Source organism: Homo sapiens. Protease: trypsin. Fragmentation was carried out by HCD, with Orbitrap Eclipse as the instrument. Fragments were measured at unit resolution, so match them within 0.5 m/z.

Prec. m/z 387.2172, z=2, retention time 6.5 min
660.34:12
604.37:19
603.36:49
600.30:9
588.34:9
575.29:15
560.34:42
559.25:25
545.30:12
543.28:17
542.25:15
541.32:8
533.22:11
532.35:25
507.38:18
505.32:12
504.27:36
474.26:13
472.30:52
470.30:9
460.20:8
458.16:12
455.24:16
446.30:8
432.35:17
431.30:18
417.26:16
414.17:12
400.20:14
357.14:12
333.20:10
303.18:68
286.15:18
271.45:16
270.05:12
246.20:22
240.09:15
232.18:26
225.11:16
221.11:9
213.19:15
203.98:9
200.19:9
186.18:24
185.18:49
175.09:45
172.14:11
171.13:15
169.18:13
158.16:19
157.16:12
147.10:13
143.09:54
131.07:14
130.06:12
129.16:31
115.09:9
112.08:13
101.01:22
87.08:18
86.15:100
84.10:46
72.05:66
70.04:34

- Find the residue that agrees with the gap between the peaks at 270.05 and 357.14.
  The difference is 87.09, which corresponds to serine (S), residue mass 87.03.

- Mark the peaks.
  {"72.05": "imm(V)", "143.09": "a2", "157.16": "y1-18", "158.16": "y1-17", "171.13": "b2", "175.09": "y1", "246.20": "y2", "270.05": "b3", "357.14": "b4", "414.17": "b5", "417.26": "y4", "504.27": "y5", "505.32": "y5 iso1", "603.36": "y6", "604.37": "y6 iso1"}

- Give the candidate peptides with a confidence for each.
  AVVSGNAR
Match confidence: 98%

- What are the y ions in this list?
  y1, y2, y4, y5 and y6.